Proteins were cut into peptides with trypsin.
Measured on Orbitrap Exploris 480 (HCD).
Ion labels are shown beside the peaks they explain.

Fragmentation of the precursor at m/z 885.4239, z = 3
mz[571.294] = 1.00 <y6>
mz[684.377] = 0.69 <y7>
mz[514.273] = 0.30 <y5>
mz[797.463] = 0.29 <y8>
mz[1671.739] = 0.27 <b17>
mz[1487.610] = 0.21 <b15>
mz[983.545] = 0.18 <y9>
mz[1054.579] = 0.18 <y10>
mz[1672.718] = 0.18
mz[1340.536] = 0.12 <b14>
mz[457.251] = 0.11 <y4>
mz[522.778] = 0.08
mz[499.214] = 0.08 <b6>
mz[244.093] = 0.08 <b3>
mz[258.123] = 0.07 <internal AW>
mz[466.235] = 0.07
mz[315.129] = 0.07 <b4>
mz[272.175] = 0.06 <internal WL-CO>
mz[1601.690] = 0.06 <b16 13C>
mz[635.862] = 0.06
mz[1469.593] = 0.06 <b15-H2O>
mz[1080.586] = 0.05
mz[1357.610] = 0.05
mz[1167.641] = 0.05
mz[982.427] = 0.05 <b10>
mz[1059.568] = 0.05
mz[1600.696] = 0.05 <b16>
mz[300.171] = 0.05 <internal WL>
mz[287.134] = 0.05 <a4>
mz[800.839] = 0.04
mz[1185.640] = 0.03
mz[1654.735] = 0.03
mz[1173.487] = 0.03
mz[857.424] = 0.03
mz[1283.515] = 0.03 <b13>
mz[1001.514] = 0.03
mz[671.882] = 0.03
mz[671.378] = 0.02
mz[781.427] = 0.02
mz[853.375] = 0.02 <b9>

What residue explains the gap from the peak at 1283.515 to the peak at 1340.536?
Observed difference: 57.021. Matching residue: glycine (G). Residue mass: 57.021.

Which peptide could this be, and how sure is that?
GEGAPSPAWEGEDGFIAWLLGGPNAR
How sure: 99%
Other possibilities: none